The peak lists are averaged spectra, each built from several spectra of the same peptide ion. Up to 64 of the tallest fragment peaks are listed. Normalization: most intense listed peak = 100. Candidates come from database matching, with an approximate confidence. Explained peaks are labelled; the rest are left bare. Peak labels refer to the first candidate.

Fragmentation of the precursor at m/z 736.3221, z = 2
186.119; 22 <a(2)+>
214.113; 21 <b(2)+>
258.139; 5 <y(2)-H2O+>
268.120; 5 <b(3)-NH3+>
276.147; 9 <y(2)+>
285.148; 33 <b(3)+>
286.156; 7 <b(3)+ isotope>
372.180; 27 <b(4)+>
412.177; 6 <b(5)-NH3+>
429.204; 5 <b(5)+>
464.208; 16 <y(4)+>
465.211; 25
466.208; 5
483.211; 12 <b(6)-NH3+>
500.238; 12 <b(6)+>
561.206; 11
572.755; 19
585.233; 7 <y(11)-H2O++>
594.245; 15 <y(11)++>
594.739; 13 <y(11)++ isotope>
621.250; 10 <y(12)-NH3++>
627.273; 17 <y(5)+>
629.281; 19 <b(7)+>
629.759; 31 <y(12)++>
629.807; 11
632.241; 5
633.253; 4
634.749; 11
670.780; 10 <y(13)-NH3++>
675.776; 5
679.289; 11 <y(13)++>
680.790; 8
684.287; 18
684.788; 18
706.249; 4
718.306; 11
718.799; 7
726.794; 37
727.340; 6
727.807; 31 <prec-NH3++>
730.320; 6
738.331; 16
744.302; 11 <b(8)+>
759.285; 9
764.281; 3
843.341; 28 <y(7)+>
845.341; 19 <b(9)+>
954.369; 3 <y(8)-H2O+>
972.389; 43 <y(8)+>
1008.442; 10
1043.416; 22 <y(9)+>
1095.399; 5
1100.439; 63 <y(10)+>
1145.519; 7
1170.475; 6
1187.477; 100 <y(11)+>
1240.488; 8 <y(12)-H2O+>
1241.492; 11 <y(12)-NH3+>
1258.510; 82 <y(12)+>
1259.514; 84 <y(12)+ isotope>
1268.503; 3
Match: NVASGAEDTYGMEK 0.99
Formula: C60H94N16O25S
Monoisotopic mass: 1470.6297 Da
Explained intensity: 75%
Cleavages seen: 11 of 13
Order not fixed by the main ion series: G11-M12, E13-K14

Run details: The sample is from Zea mays. Fragmentation = CID.